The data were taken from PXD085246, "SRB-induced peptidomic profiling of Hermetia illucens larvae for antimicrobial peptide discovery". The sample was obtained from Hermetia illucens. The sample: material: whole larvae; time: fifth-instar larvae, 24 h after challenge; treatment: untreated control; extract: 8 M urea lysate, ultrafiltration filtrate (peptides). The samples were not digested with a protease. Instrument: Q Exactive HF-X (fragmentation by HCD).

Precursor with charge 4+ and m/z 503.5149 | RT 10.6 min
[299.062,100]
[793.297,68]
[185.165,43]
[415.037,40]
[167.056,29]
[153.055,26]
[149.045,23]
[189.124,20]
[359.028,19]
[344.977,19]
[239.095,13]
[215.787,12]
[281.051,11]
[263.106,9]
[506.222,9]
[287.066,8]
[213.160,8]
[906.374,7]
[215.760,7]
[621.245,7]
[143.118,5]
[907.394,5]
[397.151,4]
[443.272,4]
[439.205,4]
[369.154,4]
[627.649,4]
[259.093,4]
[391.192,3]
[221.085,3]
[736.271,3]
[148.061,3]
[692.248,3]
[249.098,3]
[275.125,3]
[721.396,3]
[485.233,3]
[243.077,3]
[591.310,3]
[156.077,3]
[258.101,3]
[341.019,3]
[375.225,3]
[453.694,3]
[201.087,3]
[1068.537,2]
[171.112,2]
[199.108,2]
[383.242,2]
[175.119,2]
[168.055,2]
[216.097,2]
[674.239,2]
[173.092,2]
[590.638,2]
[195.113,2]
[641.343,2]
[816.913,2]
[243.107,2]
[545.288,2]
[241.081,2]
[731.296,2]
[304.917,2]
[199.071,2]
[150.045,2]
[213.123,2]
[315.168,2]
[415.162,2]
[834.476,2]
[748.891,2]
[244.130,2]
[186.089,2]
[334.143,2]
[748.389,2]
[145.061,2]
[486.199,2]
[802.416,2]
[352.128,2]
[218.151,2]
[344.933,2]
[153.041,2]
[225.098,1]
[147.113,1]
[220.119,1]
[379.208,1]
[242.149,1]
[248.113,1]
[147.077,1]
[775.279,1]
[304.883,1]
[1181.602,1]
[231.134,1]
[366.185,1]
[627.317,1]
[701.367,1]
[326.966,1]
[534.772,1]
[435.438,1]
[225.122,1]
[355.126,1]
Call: IQHHSQVIYTRATKAEE, 90%
Molecular formula: C87H139N27O28
Calculated monoisotopic mass: 2010.0283 Da
Mass error: +1.1 ppm
Matched intensity: 5%
Cleavages seen: 7 of 16
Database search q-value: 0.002
Source protein: 40S ribosomal protein S25 (HERILL_LOCUS15778, A0A7R8Z2E4)
Location: 100-116
Protein's organism: Hermetia illucens
Stretches of unproven order: I1-Q2, S5-Q6, Y9-E16
Peak annotations:
259.093	y2-H2O
148.061	y1
591.310	y10++
1068.537	y9
590.638	y15+++
816.913	y14++
545.288	b9-NH3++
748.891	y13++ isotope
748.389	y13++
379.208	b3
242.149	b2
1181.602	y10
366.185	b6++
534.772	y9++
225.122	b2-NH3